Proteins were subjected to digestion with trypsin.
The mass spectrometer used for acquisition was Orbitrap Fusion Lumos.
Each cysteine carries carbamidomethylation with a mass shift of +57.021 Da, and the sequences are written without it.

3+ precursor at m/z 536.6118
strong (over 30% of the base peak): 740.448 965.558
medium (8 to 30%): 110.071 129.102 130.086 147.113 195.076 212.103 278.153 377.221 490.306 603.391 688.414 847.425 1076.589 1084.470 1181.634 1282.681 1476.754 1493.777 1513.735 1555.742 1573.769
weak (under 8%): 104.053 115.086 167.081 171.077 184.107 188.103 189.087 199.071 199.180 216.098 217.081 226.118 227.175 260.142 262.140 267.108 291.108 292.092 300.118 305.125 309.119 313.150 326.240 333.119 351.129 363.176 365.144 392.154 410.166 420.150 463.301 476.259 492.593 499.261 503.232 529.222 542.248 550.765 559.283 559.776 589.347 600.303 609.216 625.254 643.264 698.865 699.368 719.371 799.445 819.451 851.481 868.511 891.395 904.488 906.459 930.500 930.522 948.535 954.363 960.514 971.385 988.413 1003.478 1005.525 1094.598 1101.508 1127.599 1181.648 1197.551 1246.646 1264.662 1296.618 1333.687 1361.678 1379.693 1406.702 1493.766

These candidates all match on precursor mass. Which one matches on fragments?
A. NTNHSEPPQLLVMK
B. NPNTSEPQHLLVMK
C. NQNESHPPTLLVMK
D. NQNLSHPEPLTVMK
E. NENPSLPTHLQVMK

NPNTSEPQHLLVMK, option B.

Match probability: 0.99
Explained peaks: [(147.113, "y1"), (278.153, "y2"), (377.221, "y3"), (490.306, "y4"), (603.391, "y5"), (740.448, "y6"), (868.511, "y7"), (965.558, "y8"), (1094.598, "y9"), (1181.634, "y10"), (1282.681, "y11"), (698.865, "y12++"), (1493.777, "y13"), (212.103, "b2"), (643.264, "b6"), (129.102, "y1-H2O"), (130.086, "y1-NH3"), (260.142, "y2-H2O"), (851.481, "y7-NH3"), (948.535, "y8-NH3"), (1076.589, "y9-H2O"), (1264.662, "y11-H2O"), (1379.693, "y12-NH3"), (1476.754, "y13-NH3"), (195.076, "b2-NH3"), (309.119, "b3-NH3"), (410.166, "b4-NH3"), (625.254, "b6-H2O"), (988.413, "b9-NH3"), (550.765, "b10-H2O++"), (184.107, "a2"), (171.077, "int. TS-H2O"), (188.103, "int. NT-CO"), (189.087, "int. TS"), (199.071, "int. SE-H2O"), (199.180, "int. LL-CO"), (216.098, "int. NT"), (217.081, "int. SE"), (226.118, "int. PQ"), (227.175, "int. LL"), (313.150, "int. PNT"), (363.176, "int. PQH"), (463.301, "int. HLLV"), (476.259, "int. PQHL"), (529.222, "int. PNTSE"), (589.347, "int. PQHLL"), (688.414, "int. PQHLLV"), (104.053, "immonium M"), (110.071, "immonium H"), (699.368, "y12++ 13C")]